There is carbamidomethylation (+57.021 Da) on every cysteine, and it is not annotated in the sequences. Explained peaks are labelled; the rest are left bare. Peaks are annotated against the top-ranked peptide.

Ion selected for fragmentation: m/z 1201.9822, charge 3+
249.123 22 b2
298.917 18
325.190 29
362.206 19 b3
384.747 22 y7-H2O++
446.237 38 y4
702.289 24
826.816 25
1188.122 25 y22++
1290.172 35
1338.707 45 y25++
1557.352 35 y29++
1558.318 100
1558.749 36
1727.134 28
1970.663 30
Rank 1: TFLEPLNIVSDSCYVVNAVNLLEVAGVIKPSSR
Confidence: toss-up, 60%

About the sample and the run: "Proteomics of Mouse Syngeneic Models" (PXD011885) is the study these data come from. The sample originates from Mus musculus. Recorded for this sample: strain: A20; tumor type: B cell lymphoma; extract: membrane-enriched fraction. Protease: trypsin. Recorded with HCD fragmentation (instrument: Q Exactive).